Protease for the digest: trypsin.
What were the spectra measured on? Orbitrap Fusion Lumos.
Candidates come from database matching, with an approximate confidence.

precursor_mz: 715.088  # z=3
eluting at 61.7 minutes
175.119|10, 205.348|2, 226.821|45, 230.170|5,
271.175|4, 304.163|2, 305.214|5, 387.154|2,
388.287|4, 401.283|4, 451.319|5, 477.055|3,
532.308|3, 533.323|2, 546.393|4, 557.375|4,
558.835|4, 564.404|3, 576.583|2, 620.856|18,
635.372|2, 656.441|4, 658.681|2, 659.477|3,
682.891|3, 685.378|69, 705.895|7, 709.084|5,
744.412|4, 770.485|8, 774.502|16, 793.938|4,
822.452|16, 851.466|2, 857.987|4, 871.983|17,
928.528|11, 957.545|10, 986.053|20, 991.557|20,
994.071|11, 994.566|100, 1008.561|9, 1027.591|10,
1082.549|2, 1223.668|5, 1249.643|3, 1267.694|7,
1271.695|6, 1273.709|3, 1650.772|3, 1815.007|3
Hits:
1) [TMTpro]-KLLDEGRAGENVGVLLR [weak, 50%]
2) K[TMTpro]LLDEGRAGENVGVLLR [weak, 45%]
Same sequence; the site is what is uncertain.
Measured neutral mass: 2142.242 Da
Ions assigned under the best match: [(175.119, "y1"), (271.175, "y2-17"), (305.214, "whole tag"), (401.283, "y3"), (546.393, "b2"), (557.375, "y5"), (558.835, "b7^2"), (620.856, "y12^2"), (656.441, "y6"), (659.477, "b3"), (685.378, "y13^2"), (709.084, "p-18^3"), (744.412, "b11^2"), (770.485, "y7"), (774.502, "b4"), (793.938, "b12^2"), (822.452, "b13^2"), (871.983, "b14^2"), (928.528, "b15^2"), (1027.591, "y10"), (1223.668, "y12-17")]